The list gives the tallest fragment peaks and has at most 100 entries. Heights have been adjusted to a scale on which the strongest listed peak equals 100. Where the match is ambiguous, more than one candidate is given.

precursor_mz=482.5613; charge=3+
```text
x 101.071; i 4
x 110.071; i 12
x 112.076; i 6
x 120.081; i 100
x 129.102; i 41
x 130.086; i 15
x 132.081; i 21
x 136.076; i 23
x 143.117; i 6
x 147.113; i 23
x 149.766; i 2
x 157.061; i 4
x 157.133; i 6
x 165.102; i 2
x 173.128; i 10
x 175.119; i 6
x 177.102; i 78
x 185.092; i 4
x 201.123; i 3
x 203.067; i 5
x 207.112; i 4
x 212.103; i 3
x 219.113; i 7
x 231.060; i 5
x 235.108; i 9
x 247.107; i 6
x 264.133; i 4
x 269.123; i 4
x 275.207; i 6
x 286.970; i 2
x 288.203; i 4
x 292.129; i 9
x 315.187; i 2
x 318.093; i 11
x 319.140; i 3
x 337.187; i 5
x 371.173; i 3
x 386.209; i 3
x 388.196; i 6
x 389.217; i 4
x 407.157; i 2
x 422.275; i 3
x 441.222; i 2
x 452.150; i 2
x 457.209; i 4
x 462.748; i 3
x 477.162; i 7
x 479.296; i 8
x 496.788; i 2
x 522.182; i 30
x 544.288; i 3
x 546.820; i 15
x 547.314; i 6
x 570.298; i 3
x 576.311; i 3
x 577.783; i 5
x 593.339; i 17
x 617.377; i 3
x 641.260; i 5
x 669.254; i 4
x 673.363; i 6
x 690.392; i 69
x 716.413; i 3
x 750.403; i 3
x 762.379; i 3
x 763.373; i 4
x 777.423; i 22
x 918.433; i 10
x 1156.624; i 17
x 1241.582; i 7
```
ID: [Carbamidomethyl]-FSDDFSPNGFKK
Certainty: 85%
Modified residues: carbamidomethylation on the N-terminus
Calculated mass: 1444.6623 Da
Mass error: -0.2 ppm
Share of listed intensity explained: 70%
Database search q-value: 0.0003
Species: Flavobacterium johnsoniae
Order not shown by the fragments: none
Peak identities:
* 147.11 = y1+
* 275.21 = y2+
* 422.28 = y3+
* 479.30 = y4+
* 593.34 = y5+
* 690.39 = y6+
* 777.42 = y7+
* 389.22 = y7++
* 462.75 = y8++
* 577.78 = y10++
* 1241.58 = y11+
* 292.13 = b2+
* 407.16 = b3+
* 522.18 = b4+
* 669.25 = b5+
* 129.10 = y1-H2O+
* 130.09 = y1-NH3+
* 576.31 = y5-NH3+
* 673.36 = y6-NH3+
* 337.19 = y6-NH3++
* 177.10 = a1+
* 264.13 = a2+
* 641.26 = a5+
* 185.09 = int. SP
* 203.07 = int. SD
* 207.11 = int. FS-CO
* 212.10 = int. PN
* 231.06 = int. DD
* 235.11 = int. FS
* 269.12 = int. PNG
* 318.09 = int. SDD
* 319.14 = int. NGF
* 544.29 = int. PNGFK
* 120.08 = immonium F

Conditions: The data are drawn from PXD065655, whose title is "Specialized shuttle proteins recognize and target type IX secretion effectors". Origin (species): Flavobacterium johnsoniae. Sample details: strain: CJ1827 (streptomycin-resistant derivative of ATCC 17061); material: cell lysate; medium: Casitone Yeast Extract (CYE); extract: anti-GFP co-immunoprecipitation after DSSO cross-linking. Enzymatic digestion was performed using trypsin. Spectrometer: Q Exactive Plus. Note that fragments of known charge are reported as if singly charged.